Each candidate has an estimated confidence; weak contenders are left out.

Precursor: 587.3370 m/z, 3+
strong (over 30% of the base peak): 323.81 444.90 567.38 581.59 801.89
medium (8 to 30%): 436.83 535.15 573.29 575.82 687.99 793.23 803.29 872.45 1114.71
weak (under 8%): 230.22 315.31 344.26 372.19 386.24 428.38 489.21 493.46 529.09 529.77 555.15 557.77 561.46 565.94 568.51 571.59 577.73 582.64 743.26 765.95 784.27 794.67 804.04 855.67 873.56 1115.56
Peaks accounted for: 581.59: p-H2O³⁺; 444.90: y6²⁺; 323.81: y4²⁺; 793.23: b10²⁺; 687.99: y10²⁺; 872.45: b5; 1114.71: b7; 436.83: b5²⁺; 557.77: b7²⁺; 493.46: b6²⁺; 873.56: b5+i; 386.24: b1; 743.26: b4; 1115.56: b7+i
Putative peptide: [TMT6plex]-RGYHEIEGGK[TMT6plex]R, 99%
Elemental formula: C71[13C]8H128N22[15N]2O21 | Theoretical neutral mass: 1758.9895 Da | Precursor mass error: -0.2 ppm | Share of listed intensity explained: 55% | Bond coverage: 6 of 10 | Source protein: V-type proton ATPase subunit a (PAPYR_10425, A0ABQ8U8U1) | Location: 658-668 | Neutral mass: 1758.989 Da | Residues whose order the peaks leave open: G2-H4, G8-K10

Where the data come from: The sample was obtained from Paratrimastix pyriformis. Recorded for this sample: material: cells; tmt channels: differential centrifugation subcellular fractions (LOPIT). enzyme=trypsin. Instrument used: Orbitrap Fusion. Fragmentation used: CID. Fragment masses are of low resolution, good to about 0.5 m/z.